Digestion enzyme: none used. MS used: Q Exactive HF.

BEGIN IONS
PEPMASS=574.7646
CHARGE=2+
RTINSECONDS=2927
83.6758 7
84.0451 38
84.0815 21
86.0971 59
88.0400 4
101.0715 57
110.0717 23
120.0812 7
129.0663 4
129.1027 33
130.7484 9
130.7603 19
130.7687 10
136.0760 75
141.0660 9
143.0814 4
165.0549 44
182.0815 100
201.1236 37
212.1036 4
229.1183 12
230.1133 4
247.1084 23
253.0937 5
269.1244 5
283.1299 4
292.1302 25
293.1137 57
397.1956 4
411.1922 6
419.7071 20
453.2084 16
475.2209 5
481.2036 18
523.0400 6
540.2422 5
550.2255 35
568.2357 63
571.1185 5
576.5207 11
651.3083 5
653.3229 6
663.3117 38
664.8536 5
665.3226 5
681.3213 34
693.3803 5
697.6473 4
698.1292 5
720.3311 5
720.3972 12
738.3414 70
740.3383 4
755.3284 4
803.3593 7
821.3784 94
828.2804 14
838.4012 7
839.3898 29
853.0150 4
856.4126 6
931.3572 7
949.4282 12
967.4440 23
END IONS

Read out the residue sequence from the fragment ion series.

The precursor sits at m/z 574.7646 with charge 2+, so the neutral mass is 1147.515 Da.

In the b series, reading runs from the N-terminus and begins at a proton (1.007):
b2 229.1183: +228.1110 = tentatively D + L/I, or E + V, or M + P, order unknown
b4 481.2036: +252.0853 = tentatively D + H, order unknown
b5 568.2357: +87.0321 = S
b6 681.3213: +113.0856 = L/I
b7 738.3414: +57.0201 = G
b8 839.3898: +101.0484 = T
b9 967.4440: +128.0542 = Q
Delta mass, final b ion to full peptide (MH+ minus water): 163.07 = Y

So far the sequence reads <gap 228.1110><gap 252.0853>SLGTQY, with masses in place of the unread parts. Read L as L or I.

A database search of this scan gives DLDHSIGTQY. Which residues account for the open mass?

228.1110: DL, 228.111 by calculation
252.0853: DH, 252.086 by calculation
The whole peptide comes to 1147.515 Da, against 1147.515 measured.

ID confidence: near certain
Assignments:
* 182.0815 = y1
* 821.3784 = b8-H2O
* 136.0760 = immonium Y
* 738.3414 = b7
* 568.2357 = b5
* 86.0971 = immonium L/I
* 293.1137 = y2-NH3
* 101.0715 = immonium Q
* 84.0451 = immonium Q-NH3
* 663.3117 = b6-H2O
* 201.1236 = a2
* 550.2255 = b5-H2O
* 681.3213 = b6
* 839.3898 = b8
* 292.1302 = y2-H2O
* 110.0717 = immonium H
* 967.4440 = b9
* 481.2036 = b4
* 453.2084 = a4
* 229.1183 = b2
* 411.1922 = y3
* 653.3229 = a6
* 720.3311 = b7-H2O
* 475.2209 = b9-H2O++
* 253.0937 = internal DH
* 540.2422 = a5
* 212.1036 = internal TQ-H2O
* 230.1133 = internal TQ
* 88.0400 = a1